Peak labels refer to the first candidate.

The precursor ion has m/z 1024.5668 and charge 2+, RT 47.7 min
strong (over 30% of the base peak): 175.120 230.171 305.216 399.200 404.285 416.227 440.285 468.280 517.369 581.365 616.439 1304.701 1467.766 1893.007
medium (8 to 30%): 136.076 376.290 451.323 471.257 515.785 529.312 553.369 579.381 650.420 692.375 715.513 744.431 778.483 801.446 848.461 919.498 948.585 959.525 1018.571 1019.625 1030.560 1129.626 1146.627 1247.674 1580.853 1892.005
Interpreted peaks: {"y1": 175.120, "y4": 416.227, "y5": 529.312, "y6": 692.375, "y8": 848.461, "y9": 919.498, "y10": 1018.571, "y12": 1146.627, "y13": 1247.674, "y14": 1304.701, "y15": 1467.766, "y16": 1580.853, "b1": 468.280, "b2": 581.365, "b3": 744.431, "b4": 801.446, "b6": 959.525, "b7": 1030.560, "b8": 1129.626, "y4-NH3": 399.200, "a1": 440.285, "a2": 553.369, "immonium Y": 136.076, "tag ion": 305.216}
Likeliest peptide: (+304.21)-YLYGTGAVAGVYLPGSR
Probability correct: 99%
Competing matches: none close
Chemical formula: C89[13C]7H147N21[15N]2O26
Precursor neutral mass: 2047.119 Da
Residues whose order the peaks leave open: G10-V11, P14-S16

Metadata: The sample was taken from Mus musculus. Peptides were generated by digestion with trypsin. Instrument used: Orbitrap Fusion Lumos.